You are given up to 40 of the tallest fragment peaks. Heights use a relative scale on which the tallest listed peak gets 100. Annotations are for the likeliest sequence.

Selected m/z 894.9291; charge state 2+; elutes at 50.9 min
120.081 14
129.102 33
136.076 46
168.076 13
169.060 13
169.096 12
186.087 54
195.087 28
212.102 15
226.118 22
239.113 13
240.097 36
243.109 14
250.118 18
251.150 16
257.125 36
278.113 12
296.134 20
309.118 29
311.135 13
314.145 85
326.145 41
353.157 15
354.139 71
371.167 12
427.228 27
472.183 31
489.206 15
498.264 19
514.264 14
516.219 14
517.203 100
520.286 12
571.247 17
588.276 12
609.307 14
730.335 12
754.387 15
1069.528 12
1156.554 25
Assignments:
y3: 314.145
y4: 427.228
y5: 498.264
y7: 754.387
y10: 1069.528
y11: 1156.554
b2: 186.087
b3: 257.125
b4: 371.167
y3-H2O: 296.134
b2-H2O: 168.076
b2-NH3: 169.060
b3-H2O: 239.113
b3-NH3: 240.097
b4-H2O: 353.157
b4-NH3: 354.139
b5-H2O: 516.219
b5-NH3: 517.203
int. HG: 195.087
int. GAN: 243.109
int. NY-CO: 250.118
int. LH: 251.150
int. NY: 278.113
imm(Y): 136.076
Candidates:
* QGANYVSESVQQALHGT - 99%
PTMs: none
Theoretical neutral mass: 1787.8438 Da
Mass error: -0.1 ppm
Intensity explained: 70%
Bonds covered: 9 of 16
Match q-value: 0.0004
Neutral mass: 1787.844 Da
Cleavage: one end was not made by the enzyme

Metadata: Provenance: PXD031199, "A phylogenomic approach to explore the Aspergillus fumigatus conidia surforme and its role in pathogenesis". Recorded for this sample: material: conidial surface peptides (trypsin shaving); medium: potato dextrose agar. The digestion used trypsin. Note that the instrument was Q Exactive HF.